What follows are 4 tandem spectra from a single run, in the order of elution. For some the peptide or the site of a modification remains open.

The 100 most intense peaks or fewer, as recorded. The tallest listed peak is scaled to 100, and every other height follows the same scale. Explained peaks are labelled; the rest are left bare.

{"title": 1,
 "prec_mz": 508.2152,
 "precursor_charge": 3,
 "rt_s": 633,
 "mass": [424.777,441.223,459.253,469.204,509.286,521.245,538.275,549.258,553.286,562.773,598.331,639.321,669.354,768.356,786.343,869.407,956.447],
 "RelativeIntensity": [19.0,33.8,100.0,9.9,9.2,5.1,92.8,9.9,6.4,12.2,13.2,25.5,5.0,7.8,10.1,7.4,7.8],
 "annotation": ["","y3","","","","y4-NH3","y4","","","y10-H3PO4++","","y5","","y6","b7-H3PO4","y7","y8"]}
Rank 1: YHS(+79.97)VSTETPHER [90%]; else YHSVS(+79.97)TETPHER [5%]
Modified residues: phosphorylation on S3
Error: -0.8 ppm
Backbone bonds with an ion: 6 of 11
Observed mass: 1521.624 Da

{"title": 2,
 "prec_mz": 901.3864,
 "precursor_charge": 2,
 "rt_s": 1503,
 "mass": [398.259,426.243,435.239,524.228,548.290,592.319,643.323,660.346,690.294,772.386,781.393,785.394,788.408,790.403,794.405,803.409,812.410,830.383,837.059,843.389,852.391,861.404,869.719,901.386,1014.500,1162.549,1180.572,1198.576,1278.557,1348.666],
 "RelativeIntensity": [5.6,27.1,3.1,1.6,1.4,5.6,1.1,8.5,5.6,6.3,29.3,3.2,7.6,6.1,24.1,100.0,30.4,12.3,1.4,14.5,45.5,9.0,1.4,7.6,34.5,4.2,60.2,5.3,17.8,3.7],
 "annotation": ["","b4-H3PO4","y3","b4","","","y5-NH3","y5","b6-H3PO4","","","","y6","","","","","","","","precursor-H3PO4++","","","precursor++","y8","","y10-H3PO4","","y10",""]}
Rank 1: RT(+79.97)SVPS(+79.97)PEQPQPYR [65%]; else RTS(+79.97)VPS(+79.97)PEQPQPYR [25%]
Observed mass: 1800.758 Da

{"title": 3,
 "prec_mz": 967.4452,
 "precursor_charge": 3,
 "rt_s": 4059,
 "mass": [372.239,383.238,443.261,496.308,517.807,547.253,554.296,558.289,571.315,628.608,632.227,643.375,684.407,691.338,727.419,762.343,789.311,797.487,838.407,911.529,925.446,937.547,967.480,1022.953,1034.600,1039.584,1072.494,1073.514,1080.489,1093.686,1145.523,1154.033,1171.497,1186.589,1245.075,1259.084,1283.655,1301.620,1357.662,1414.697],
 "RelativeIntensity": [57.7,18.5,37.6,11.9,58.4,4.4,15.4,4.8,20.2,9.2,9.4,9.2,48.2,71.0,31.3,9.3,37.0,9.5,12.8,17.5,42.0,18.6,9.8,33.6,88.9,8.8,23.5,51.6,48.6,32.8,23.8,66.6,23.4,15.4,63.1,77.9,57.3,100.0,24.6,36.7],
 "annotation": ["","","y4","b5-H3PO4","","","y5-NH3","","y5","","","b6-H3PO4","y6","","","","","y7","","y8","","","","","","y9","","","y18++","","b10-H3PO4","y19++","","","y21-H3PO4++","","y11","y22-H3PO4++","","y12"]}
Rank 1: TVLS(+79.97)LFDEEEDKMEDQNIIQAPQK [98%]
Modified residues: phosphorylation on S4
Error: -2.1 ppm
Backbone bonds with an ion: 10 of 23
Observed mass: 2899.314 Da

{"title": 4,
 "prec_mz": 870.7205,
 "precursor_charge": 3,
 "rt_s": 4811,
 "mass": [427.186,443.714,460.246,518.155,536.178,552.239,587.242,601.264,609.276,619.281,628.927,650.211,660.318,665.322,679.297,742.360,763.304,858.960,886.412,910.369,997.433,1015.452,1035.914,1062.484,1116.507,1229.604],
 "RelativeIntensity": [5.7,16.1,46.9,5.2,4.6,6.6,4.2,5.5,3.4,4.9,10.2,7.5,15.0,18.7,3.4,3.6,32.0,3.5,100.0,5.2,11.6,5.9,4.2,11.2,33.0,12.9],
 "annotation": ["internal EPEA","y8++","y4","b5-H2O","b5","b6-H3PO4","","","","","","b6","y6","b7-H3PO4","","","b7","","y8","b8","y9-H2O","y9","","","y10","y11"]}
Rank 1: (-17.03)-QGS(+79.97)SLNLFEDVQITEPEAEPESK [45%]; else (-17.03)-QGSS(+79.97)LNLFEDVQITEPEAEPESK [45%]
Observed mass: 2609.140 Da

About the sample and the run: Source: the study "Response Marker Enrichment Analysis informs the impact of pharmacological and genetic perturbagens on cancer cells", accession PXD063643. Sample from Homo sapiens. Enzymatic digestion was performed using trypsin. Spectra were acquired on Q Exactive.